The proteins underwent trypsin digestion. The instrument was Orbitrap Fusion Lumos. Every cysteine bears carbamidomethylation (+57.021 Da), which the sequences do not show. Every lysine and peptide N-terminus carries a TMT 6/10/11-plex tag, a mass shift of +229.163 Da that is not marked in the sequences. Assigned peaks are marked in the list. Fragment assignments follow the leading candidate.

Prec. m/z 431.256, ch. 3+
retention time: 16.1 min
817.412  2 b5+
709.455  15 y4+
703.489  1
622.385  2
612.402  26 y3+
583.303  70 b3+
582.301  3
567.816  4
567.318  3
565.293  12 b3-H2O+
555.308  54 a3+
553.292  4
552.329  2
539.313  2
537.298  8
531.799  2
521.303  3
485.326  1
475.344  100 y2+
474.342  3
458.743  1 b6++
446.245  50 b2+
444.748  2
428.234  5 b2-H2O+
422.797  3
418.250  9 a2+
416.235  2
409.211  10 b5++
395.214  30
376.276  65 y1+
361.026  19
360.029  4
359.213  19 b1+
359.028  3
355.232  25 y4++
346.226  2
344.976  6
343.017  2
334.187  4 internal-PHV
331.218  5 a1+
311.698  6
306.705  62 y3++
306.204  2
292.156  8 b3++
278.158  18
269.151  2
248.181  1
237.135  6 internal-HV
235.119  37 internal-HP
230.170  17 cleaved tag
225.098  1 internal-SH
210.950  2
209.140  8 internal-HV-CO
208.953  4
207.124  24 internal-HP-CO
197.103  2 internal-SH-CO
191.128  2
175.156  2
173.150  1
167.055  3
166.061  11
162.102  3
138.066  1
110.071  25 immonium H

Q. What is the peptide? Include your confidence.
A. ESHPHVK
Conf.: near certain
Runners-up: none close

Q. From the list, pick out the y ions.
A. y1, y2, y3 and y4.